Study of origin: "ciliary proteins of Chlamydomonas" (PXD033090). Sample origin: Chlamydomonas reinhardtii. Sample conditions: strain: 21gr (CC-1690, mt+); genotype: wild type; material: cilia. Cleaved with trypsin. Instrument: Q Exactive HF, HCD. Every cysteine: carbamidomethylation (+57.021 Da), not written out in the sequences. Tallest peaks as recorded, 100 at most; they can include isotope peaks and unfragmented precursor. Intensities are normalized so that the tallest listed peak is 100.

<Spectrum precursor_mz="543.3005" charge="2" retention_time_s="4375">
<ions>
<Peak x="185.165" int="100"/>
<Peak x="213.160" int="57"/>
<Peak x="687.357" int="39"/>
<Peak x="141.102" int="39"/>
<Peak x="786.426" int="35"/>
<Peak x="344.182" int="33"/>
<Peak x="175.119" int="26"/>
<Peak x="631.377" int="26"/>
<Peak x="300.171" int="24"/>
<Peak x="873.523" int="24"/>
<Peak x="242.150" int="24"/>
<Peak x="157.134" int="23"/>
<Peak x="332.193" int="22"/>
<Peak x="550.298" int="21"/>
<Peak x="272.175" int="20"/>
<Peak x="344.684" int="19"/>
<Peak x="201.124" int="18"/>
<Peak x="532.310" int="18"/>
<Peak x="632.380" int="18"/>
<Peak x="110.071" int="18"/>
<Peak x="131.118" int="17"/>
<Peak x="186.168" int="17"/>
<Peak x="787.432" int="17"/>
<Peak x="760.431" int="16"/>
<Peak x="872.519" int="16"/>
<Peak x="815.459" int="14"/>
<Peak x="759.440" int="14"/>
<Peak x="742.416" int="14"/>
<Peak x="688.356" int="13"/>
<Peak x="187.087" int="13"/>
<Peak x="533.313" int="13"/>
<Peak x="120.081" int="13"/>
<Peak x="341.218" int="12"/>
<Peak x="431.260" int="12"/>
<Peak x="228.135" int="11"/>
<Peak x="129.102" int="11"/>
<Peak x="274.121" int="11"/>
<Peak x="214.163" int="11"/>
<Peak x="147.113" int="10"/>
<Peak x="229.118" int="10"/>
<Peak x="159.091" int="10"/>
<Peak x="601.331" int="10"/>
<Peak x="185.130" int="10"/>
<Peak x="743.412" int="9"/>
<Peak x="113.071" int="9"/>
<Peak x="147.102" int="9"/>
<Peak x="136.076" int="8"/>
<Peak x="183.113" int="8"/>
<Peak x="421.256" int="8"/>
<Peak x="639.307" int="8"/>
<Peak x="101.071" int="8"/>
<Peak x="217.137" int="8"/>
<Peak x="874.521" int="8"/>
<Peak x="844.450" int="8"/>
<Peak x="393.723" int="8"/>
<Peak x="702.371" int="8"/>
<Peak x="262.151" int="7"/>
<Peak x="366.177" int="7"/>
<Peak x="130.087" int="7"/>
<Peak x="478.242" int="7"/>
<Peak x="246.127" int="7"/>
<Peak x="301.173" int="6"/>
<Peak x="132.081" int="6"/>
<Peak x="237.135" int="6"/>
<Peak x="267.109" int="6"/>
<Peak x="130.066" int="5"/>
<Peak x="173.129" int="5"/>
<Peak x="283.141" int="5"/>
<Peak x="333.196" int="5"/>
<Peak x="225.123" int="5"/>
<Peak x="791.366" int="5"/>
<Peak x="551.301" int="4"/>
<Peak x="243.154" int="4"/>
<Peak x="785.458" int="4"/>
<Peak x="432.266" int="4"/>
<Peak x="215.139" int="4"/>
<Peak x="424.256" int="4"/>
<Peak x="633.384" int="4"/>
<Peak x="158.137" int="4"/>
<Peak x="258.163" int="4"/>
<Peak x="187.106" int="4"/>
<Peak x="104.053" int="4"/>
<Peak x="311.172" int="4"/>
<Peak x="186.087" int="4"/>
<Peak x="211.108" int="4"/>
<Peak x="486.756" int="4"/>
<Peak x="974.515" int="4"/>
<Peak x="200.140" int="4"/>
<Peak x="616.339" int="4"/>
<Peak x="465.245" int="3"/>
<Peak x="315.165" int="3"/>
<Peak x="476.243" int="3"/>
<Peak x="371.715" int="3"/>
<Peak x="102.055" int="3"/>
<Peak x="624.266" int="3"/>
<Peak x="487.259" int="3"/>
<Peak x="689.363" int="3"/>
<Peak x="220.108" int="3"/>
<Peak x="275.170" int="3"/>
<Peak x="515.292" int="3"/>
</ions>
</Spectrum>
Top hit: LWVHEVFR (confident, 99%)
Error: +4.3 ppm; Bonds covered: 6 of 7; Protein: AAA+ ATPase domain-containing protein (CHLRE_16g685450v5, A0A2K3CUR8); Protein positions: 2378-2385; Precursor neutral mass: 1084.586 Da; Residues the ladder does not order: V6-F7
What each peak is: 687.357 y5 | 786.426 y6 | 344.182 y5++ | 175.119 y1 | 300.171 b2 | 550.298 y4 | 272.175 a2 | 344.684 y5++ iso1 | 110.071 immonium H | 787.432 y6 iso1 | 688.356 y5 iso1 | 120.081 immonium F | 159.091 immonium W | 421.256 y3 | 366.177 VHE internal | 478.242 y7-NH3++ | 301.173 b2 iso1 | 551.301 y4 iso1 | 486.756 y7++ | 465.245 VHEV internal | 102.055 immonium E | 487.259 y7++ iso1 | 689.363 y5 iso2
Further peaks fit a co-eluting peptide: LVIQVTVGQK (2+), giving 147.113 y1 | 213.160 b2 | 275.170 y2 | 332.193 y3 | 431.260 y4 | 532.310 y5 | 631.377 y6 | 759.440 y7 | 872.519 y8